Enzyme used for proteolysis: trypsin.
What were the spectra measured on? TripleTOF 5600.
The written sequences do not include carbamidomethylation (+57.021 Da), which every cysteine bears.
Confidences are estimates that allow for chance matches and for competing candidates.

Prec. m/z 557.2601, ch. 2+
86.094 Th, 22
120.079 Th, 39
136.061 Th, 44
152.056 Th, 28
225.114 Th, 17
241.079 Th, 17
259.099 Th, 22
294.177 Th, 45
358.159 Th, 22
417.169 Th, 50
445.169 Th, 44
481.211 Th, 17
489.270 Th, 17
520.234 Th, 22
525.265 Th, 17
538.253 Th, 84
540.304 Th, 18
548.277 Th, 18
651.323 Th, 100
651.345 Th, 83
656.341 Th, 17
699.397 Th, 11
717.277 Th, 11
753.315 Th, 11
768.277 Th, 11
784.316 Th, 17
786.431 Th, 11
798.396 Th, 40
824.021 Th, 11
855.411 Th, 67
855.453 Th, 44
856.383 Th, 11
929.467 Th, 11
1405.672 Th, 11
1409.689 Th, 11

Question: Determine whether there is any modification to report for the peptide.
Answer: No, nothing to report.

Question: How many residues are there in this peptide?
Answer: Peptide length = 9 residues.

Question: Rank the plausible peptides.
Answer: EEGFIEDFK
Confidence in the match: 0.99

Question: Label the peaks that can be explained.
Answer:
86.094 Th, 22 Imm-L/I
120.079 Th, 39 Imm-F
136.061 Th, 44 ?
152.056 Th, 28 ?
225.114 Th, 17 ?
241.079 Th, 17 b2-H2O
259.099 Th, 22 ?
294.177 Th, 45 y2
358.159 Th, 22 int(IED)
417.169 Th, 50 ?
445.169 Th, 44 b4-H2O
481.211 Th, 17 ?
489.270 Th, 17 ?
520.234 Th, 22 y4-H2O
525.265 Th, 17 ?
538.253 Th, 84 y4
540.304 Th, 18 ?
548.277 Th, 18 ?
651.323 Th, 100 ?
651.345 Th, 83 y5
656.341 Th, 17 ?
699.397 Th, 11 ?
717.277 Th, 11 ?
753.315 Th, 11 ?
768.277 Th, 11 ?
784.316 Th, 17 ?
786.431 Th, 11 ?
798.396 Th, 40 y6
824.021 Th, 11 ?
855.411 Th, 67 y7
855.453 Th, 44 ?
856.383 Th, 11 ?
929.467 Th, 11 ?
1405.672 Th, 11 ?
1409.689 Th, 11 ?

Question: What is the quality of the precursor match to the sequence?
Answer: The error is +2.7 ppm relative to the theoretical m/z of 557.2586.

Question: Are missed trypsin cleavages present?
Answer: No.

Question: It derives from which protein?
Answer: Small ribosomal subunit protein uS8 (rpsH, P0A7W9), residues 42 to 50.